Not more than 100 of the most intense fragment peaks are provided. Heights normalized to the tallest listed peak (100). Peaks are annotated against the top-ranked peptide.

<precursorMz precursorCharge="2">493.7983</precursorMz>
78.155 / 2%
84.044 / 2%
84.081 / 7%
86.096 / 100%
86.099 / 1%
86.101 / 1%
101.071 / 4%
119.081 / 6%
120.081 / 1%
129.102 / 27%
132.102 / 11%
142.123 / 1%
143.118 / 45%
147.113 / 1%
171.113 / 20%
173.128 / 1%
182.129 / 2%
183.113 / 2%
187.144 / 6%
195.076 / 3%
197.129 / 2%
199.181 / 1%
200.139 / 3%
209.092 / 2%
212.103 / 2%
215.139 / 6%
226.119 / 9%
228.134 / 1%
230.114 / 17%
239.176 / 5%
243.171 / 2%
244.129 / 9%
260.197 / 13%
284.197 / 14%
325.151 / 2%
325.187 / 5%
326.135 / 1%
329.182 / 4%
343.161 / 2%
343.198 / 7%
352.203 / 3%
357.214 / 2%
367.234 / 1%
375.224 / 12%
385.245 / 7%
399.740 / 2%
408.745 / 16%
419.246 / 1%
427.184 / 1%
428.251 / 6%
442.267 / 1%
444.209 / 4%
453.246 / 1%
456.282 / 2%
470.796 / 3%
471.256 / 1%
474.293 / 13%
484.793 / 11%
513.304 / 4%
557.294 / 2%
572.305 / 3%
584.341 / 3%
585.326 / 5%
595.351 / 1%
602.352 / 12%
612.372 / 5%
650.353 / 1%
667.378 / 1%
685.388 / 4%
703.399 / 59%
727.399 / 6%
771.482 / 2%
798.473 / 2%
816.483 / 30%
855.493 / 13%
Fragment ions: 132.10 y1 +L, 260.20 y2 +K, 375.22 y3 +D, 474.29 y4 +V, 602.35 y5 +Q, 703.40 y6 +T, 352.20 y6++, 816.48 y7 +I, 408.75 y7++, 171.11 b2 +GL, 284.20 b3 +I, 385.25 b4 +T, 513.30 b5 +Q, 612.37 b6 +V, 727.40 b7 +D, 855.49 b8 +K, 428.25 b8++, 243.17 y2-NH3, 357.21 y3-H2O, 456.28 y4-H2O, 584.34 y5-H2O, 585.33 y5-NH3, 685.39 y6-H2O, 343.20 y6-H2O++, 798.47 y7-H2O, 399.74 y7-H2O++, 367.23 b4-H2O, 595.35 b6-NH3, 419.25 b8-H2O++, 143.12 a2, 484.79 parent-H2O++, 187.14 internal IT-CO, 197.13 internal IT-H2O, 200.14 internal QV-CO, 212.10 internal TQ-H2O, 215.14 internal IT, 228.13 internal QV, 230.11 internal TQ, 244.13 internal DK, 329.18 internal TQV, 343.16 internal QVD, 442.27 internal ITQV, 444.21 internal TQVD, 471.26 internal QVDK, 84.04 Imm-Q-NH3, 84.08 Imm-K-NH3, 86.10 Imm-L/I, 101.07 Imm-Q
Proposed peptides:
1. GLITQVDKL - 99%
Modifications: none | Formula: C44H79N11O14 | Mass error: +1.3 ppm | Bond coverage: 7 of 8 | Protein: Centromere/kinetochore protein zw10 homolog (ZW10, O43264) | Residues: 58-66 | Order not shown by the fragments: G1-L2

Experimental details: The sample originates from Homo sapiens. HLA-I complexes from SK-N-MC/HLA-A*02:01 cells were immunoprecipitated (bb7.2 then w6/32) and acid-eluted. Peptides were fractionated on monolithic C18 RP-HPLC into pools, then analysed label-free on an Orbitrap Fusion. Sample details: run type: fraction series; strain: SK-N-MC expressing HLA-A*02:01; material: cells; health: Ewing sarcoma; treatment: interferon gamma; dose: 100 IU/mL; time: 24 h; extract: HLA class I peptides (bb7.2 immunoprecipitation); fraction: 2. The analysis was done without digesting the sample with a protease. Fragmentation by HCD; spectra measured on Orbitrap Fusion.